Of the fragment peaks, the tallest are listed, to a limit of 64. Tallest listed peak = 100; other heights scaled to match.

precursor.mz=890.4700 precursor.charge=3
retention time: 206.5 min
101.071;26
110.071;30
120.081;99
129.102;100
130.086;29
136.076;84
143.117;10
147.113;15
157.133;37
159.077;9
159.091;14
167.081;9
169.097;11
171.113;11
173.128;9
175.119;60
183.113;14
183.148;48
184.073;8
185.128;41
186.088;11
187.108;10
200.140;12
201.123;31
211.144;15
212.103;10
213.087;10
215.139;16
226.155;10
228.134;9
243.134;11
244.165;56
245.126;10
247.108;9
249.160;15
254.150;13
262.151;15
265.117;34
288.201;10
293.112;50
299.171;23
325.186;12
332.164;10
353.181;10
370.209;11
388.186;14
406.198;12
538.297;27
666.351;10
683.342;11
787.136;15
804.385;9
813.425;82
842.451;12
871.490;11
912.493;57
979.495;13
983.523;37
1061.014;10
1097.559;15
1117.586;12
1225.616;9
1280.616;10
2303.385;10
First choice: EYIIKLEPIETNQNAVFQYISR with an M+1 precursor
How sure: fair, 70%
Competing matches: EYIIKLEPIETN(deam)QNAVFQYISR, speculative, 15%
Interpreted peaks, assuming the first: 175.119 = y1+ | 262.151 = y2+ | 538.297 = y4+ | 666.351 = y5+ | 813.425 = y6+ | 912.493 = y7+ | 983.523 = y8+ | 1097.559 = y9+ | 1225.616 = y10+ | 293.112 = b2+ | 406.198 = b3+ | 245.126 = y2-NH3+ | 388.186 = b3-H2O+ | 871.490 = b7-H2O+ | 265.117 = a2+ | 143.117 = internal-AV-CO | 171.113 = internal-AV | 173.128 = internal-IS-CO | 183.113 = internal-IS-H2O | 183.148 = internal-PI-CO | 186.088 = internal-NA | 201.123 = internal-IS | 211.144 = internal-PI | 215.139 = internal-LE-CO | 243.134 = internal-LE | 101.071 = Imm-Q | 120.081 = Imm-F | 136.076 = Imm-Y

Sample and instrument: Derived from Homo sapiens. Protease: trypsin. Fragmentation was done with HCD.